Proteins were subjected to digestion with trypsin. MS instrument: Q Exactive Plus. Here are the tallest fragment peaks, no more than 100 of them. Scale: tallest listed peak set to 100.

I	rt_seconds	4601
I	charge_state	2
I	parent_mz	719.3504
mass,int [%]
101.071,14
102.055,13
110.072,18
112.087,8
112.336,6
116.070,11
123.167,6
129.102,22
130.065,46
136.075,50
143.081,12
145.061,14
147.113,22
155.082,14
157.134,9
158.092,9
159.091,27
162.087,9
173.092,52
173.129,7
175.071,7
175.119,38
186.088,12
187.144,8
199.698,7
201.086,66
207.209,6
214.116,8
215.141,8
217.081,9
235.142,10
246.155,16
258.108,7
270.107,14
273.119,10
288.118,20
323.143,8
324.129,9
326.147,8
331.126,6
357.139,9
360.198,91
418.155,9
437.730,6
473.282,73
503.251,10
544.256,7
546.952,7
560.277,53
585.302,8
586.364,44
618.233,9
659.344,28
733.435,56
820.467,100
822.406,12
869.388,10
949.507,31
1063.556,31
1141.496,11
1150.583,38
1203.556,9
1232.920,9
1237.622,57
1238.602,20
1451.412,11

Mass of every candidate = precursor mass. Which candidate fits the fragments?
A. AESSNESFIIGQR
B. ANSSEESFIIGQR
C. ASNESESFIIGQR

Answer: A

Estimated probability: 0.99
Interpreted peaks: {"101.071": "imm. Q", "102.055": "imm. E", "112.087": "imm. R-NH3", "158.092": "y1-NH3", "173.092": "a2", "175.071": "int SS", "175.119": "y1", "186.088": "int GQ", "201.086": "b2", "217.081": "int ES", "270.107": "b3-H2O", "288.118": "b3", "331.126": "int SNE", "357.139": "b4-H2O", "360.198": "y3", "418.155": "int ESSN", "473.282": "y4", "586.364": "y5", "618.233": "b6", "733.435": "y6", "820.467": "y7", "949.507": "y8", "1063.556": "y9", "1150.583": "y10", "1237.622": "y11"}